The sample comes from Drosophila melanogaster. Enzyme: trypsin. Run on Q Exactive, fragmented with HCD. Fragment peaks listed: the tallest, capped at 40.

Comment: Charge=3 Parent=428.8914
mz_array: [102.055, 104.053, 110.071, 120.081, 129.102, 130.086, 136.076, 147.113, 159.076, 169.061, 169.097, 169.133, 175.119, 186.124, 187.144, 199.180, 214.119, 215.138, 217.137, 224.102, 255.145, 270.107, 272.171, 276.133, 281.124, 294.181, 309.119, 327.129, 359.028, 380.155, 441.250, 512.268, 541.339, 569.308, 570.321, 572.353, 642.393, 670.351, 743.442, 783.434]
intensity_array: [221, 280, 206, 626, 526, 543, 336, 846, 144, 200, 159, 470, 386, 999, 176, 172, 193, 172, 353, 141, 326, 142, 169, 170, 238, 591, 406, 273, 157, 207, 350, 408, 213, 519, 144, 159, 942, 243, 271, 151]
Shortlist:
* IMQEIESHGIK (prob. 0.90)
Modifications: none
Molecular formula: C55H93N15O18S
Precursor error: -1.6 ppm
Explained intensity: 29%
Backbone bonds with an ion: 3 of 10
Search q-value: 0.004
Protein: Septin-1 (Septin1, P42207)
Location: 197-207
Precursor neutral mass: 1283.652 Da
Annotation:
- imm. E, 102.06
- imm. M, 104.05
- imm. H, 110.07
- y1-H2O, 129.10
- y1-NH3, 130.09
- y1, 147.11
- a2, 217.14
- y9-NH3²⁺, 512.27
- y6, 670.35
- y7, 783.43